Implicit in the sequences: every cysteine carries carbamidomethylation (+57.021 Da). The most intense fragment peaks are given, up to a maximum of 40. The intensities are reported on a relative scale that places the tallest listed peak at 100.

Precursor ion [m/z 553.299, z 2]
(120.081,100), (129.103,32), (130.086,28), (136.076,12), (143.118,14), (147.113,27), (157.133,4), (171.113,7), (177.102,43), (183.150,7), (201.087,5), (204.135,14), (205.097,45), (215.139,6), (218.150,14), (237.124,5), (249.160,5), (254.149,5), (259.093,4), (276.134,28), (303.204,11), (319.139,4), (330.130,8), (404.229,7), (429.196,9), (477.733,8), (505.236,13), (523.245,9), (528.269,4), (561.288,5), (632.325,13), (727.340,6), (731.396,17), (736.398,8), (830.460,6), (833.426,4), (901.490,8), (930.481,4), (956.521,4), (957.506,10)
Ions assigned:
mz,ion
147.113,y(1)+ +K
204.135,y(2)+ +G
303.204,y(3)+ +V
561.288,y(5)+ +EE
632.325,y(6)+ +A
731.396,y(7)+ +V
830.460,y(8)+ +V
205.097,b(2)+ +GF
276.134,b(3)+ +A
129.103,y(1)-H2O+
130.086,y(1)-NH3+
177.102,a(2)+
143.118,internal AV-CO
171.113,internal AV
201.087,internal AE
259.093,internal EE
330.130,internal AEE
429.196,internal VAEE
120.081,imm. F
Peptide: GFAVVAEEVGK 99%
PTMs: none
Theoretical neutral mass: 1104.5815 Da
Share of listed intensity explained: 74%
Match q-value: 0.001

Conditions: Cell pellets lysed by bead beating in TEAB/NaDOC/B-PER, TCA precipitation, reduction, alkylation, trypsin digestion, HLB SPE; nanoLC C18 (EASY-nLC 1200) with Q Exactive Plus Orbitrap, DDA top 10, label-free quantification. Sample conditions: organism: Clostridium kluyveri-dominated enrichment culture; material: cell pellet; medium: mineral medium. The protease used was trypsin. Ion dissociation was performed by HCD.